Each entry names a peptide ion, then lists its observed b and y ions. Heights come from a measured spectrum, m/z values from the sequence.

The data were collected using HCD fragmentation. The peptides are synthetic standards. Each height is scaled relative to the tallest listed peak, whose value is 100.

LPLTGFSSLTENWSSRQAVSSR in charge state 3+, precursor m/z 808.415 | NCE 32
175.1190: 6 = y1
211.1441: 37 = b2
262.1510: 2 = y2
324.2282: 4 = b3
349.1830: 4 = y3
425.2758: 6 = b4
582.2994: 2 = y10++
639.3209: 12 = y11++
647.3471: 3 = y6
703.8422: 4 = y12++
754.3660: 13 = y13++
810.9081: 6 = y14++
854.4241: 21 = y15++
888.9494: 3 = b16++
897.9401: 50 = y16++
971.4743: 22 = y17++
999.9850: 69 = y18++
1050.5089: 100 = y19++
1081.5475: 2 = b20++
1107.0509: 52 = y20++
1155.5773: 10 = y21++

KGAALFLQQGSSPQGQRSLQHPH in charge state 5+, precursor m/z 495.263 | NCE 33
110.0708: 77 = H immonium
156.0768: 100 = y1
186.1237: 2 = b2
253.1295: 86 = y2
257.1608: 4 = b3
294.6788: 1 = b6++
328.1979: 7 = b4
351.2209: 3 = b7++
390.1884: 3 = y3
415.2502: 2 = b8++
428.8900: 45 = y11+++
437.7357: 3 = y7++
441.2820: 37 = b5
457.9007: 8 = y12+++
501.7650: 4 = y8++
518.2470: 3 = y4
530.2758: 39 = y9++
588.3504: 84 = b6
594.3051: 18 = y10++
642.8314: 60 = y11++
686.3475: 16 = y12++
701.4344: 23 = b7
729.8635: 6 = y13++
758.3742: 12 = y14++
829.4930: 6 = b8

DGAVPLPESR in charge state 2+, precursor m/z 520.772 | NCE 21
173.0557: 1 = b2
244.0928: 26 = b3
262.1510: 1 = y2
343.1612: 39 = b4
349.6952: 9 = y6++
399.2294: 4 = y7++
440.2140: 1 = b5
488.2463: 4 = y4
553.2980: 2 = b6
601.3304: 1 = y5
698.3832: 100 = y6
797.4516: 2 = y7

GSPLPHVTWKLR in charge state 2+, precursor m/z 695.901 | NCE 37
175.1190: 21 = y1
242.1135: 17 = b3
288.2030: 3 = y2
355.1976: 3 = b4
416.2980: 4 = y3
470.2798: 31 = y7++
518.8062: 32 = y8++
575.3482: 2 = y9++
602.3773: 8 = y4
623.8746: 2 = y10++
703.4250: 39 = y5
802.4934: 48 = y6
939.5523: 21 = y7
1036.6051: 100 = y8
1149.6891: 7 = y9
1246.7419: 3 = y10

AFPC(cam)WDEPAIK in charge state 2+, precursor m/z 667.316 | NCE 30
147.1128: 6 = y1
219.1128: 5 = b2
260.1969: 2 = y2
316.1656: 1 = b3
331.2340: 1 = y3
428.2867: 9 = y4
509.7368: 5 = y8++
557.3293: 5 = y5
558.2631: 100 = y9++
631.7974: 2 = y10++
672.3563: 6 = y6
858.4356: 19 = y7
1018.4662: 12 = y8
1115.5190: 20 = y9

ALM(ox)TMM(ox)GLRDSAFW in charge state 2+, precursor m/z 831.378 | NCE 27
185.1284: 32 = b2
205.0972: 60 = y1
332.1638: 6 = b3
352.1656: 100 = y2
620.2802: 36 = b11++
655.7987: 13 = b12++
739.3173: 12 = y12++
781.3628: 33 = y6
951.4683: 38 = y8
1098.5037: 12 = y9
1310.5901: 94 = b12
1330.5918: 14 = y11
1457.6586: 33 = b13

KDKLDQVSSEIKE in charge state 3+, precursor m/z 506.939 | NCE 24
148.0604: 17 = y1
244.1292: 1 = b2
276.1554: 10 = y2
300.6712: 6 = b5++
303.1607: 1 = y5++
346.6767: 2 = y6++
364.7005: 3 = b6++
372.2242: 1 = b3
389.2395: 10 = y3
396.2109: 2 = y7++
414.2347: 16 = b7++
457.7507: 4 = b8++
460.2402: 2 = y8++
485.3082: 1 = b4
501.2667: 100 = b9++
518.2820: 3 = y4
565.7880: 14 = b10++
600.3351: 5 = b5
605.3141: 12 = y5
622.3301: 10 = b11++
638.3432: 1 = y11++
686.3776: 8 = b12++
692.3461: 36 = y6
695.8566: 9 = y12++
728.3937: 5 = b6
791.4146: 7 = y7
827.4622: 3 = b7
919.4731: 1 = y8
1130.5688: 2 = b10
1243.6528: 1 = b11

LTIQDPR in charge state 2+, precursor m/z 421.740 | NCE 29
175.1190: 17 = y1
215.1390: 20 = b2
272.1717: 100 = y2
314.6743: 5 = y5++
365.1981: 2 = y6++
387.1987: 6 = y3
515.2573: 20 = y4
571.3086: 3 = b5
628.3413: 30 = y5
729.3890: 19 = y6

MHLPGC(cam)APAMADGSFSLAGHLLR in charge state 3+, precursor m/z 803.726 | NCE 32
175.1190: 12 = y1
269.1067: 100 = b2
269.6766: 1 = y4++
288.2030: 5 = y2
333.7059: 3 = y6++
382.1907: 80 = b3
384.1700: 3 = b7++
390.2480: 4 = y7++
401.2871: 6 = y3
432.6964: 7 = b8++
433.7640: 4 = y8++
468.2149: 6 = b9++
507.2982: 3 = y9++
533.7352: 3 = b10++
538.3460: 5 = y4
550.8142: 2 = y10++
569.2537: 3 = b11++
579.3250: 3 = y11++
595.3674: 25 = y5
626.7672: 2 = b12++
655.2780: 2 = b13++
666.4045: 44 = y6
696.2956: 4 = b6
698.7939: 1 = b14++
737.8772: 2 = y14++
767.3327: 21 = b7
779.4886: 20 = y7
821.9221: 11 = y16++
857.4407: 3 = y17++
866.5207: 32 = y8
935.4226: 17 = b9
936.4155: 6 = b19++
965.9667: 2 = y19++
1013.5891: 15 = y9
1014.4931: 31 = y20++
1066.4631: 7 = b10
1071.0352: 5 = y21++
1100.6211: 6 = y10
1137.5002: 2 = b11
1157.6426: 27 = y11
1272.6696: 17 = y12
1309.5486: 2 = b13
1343.7067: 17 = y13
1396.5807: 3 = b14
1474.7471: 7 = y14
1545.7842: 4 = y15
1642.8370: 21 = y16
1713.8741: 2 = y17